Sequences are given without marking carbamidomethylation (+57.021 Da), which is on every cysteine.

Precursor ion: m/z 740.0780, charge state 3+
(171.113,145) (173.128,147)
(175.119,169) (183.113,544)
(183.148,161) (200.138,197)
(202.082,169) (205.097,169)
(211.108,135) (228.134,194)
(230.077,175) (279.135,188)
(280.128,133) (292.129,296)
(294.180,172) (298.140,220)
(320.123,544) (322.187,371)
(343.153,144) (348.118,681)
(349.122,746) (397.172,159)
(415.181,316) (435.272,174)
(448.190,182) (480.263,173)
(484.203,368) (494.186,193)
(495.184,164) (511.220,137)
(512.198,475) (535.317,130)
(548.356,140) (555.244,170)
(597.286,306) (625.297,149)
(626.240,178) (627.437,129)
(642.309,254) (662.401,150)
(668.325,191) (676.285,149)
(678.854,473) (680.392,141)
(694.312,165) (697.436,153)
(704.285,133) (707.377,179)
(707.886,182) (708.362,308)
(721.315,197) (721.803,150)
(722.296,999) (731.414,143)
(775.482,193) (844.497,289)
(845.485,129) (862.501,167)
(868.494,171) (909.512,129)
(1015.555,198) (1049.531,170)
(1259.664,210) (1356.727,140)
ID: IAHILNLSPPLNLNPMWFK
Chance of being right: 0.99
PTMs: none; Elemental formula: C106H164N26O24S; Monoisotopic mass: 2217.2133 Da; Precursor error: -0.5 ppm; Neutral mass: 2217.212 Da
Annotation:
  294.18 y2
  322.19 b3
  415.18 int. PMW
  435.27 b4
  480.26 y3
  548.36 b5
  662.40 b6
  678.85 y11++
  708.36 y5
  775.48 b7
  844.50 b8-H2O
  845.49 b8-NH3
  862.50 b8
  1049.53 y8
  1259.66 y10
  1356.73 y11

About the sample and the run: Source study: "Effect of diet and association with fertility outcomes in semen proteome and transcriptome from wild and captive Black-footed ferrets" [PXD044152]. Organism(s): Mustela nigripes. Conditions of this sample: material: semen (pooled by diet group); method: C18 nanoLC 60 min, Orbitrap Exploris 480, data-dependent acquisition. Proteolysis: trypsin.